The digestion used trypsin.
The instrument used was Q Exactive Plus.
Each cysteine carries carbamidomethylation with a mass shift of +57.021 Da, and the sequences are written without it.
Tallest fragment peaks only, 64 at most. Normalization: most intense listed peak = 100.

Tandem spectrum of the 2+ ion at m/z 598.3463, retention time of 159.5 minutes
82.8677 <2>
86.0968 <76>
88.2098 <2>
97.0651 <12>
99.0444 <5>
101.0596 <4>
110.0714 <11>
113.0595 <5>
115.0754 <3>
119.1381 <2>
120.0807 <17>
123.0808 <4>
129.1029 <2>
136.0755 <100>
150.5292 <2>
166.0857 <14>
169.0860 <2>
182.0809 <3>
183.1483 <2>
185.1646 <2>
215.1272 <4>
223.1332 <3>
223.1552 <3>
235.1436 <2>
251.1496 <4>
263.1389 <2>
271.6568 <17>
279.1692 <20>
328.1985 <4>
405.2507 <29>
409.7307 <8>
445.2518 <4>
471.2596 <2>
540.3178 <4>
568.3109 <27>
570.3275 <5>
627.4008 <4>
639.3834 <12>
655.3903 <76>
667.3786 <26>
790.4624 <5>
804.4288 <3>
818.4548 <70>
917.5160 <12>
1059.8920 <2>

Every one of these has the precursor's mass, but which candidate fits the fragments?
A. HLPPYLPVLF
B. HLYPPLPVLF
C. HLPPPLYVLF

Which one? C, HLPPPLYVLF.

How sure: near certain
Fragment assignments: 86.10 [immonium L/I], 110.07 [immonium H], 120.08 [immonium F], 136.08 [immonium Y], 166.09 [y1], 223.16 [a2], 235.14 [int(YV-CO)], 251.15 [b2], 263.14 [int(YV)], 271.66 [b5²⁺], 279.17 [y2], 328.20 [b6²⁺], 405.25 [int(LPPP)], 409.73 [b7²⁺], 445.25 [b4], 471.26 [int(PPLY)], 568.31 [int(PPPLY)], 570.33 [int(PPLYV)], 655.39 [b6], 667.38 [int(PPPLYV)], 790.46 [a7], 818.45 [b7], 917.52 [b8]